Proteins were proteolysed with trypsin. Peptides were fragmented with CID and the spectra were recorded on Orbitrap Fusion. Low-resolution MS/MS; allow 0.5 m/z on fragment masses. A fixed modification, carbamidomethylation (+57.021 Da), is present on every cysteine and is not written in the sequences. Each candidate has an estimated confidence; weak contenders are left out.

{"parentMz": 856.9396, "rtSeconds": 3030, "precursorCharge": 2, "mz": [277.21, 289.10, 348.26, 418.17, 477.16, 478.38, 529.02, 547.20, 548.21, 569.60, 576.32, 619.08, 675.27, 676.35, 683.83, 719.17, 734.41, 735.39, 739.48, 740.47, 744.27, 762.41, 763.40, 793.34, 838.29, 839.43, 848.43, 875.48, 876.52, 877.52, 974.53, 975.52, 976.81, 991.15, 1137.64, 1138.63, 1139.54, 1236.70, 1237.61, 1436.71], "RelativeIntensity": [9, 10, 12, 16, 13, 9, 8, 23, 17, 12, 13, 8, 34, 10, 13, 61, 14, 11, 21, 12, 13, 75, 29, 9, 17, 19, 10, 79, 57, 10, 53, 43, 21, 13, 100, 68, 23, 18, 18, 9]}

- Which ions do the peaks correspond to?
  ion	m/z
y3 +GGR	289.10
y4 +E	418.17
y5 +E	547.20
y6 +K	675.27
y7 +S	762.41
y8 +L	875.48
y9 +V	974.53
y10 +Y	1137.64
y10++	569.60
y11 +V	1236.70
y11++	619.08
y12++ +E	683.83
y13 +A	1436.71
y13++	719.17
b2 +FE	277.21
b3 +A	348.26
b4 +E	477.16
b5 +V	576.32
b6 +Y	739.48
b7 +V	838.29
y6 isotope	676.35
b6 isotope	740.47
y7 isotope	763.40
y8 isotope	876.52
y10 isotope	1138.63

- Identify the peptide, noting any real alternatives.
    FEAEVYVLSKEEGGR: 0.99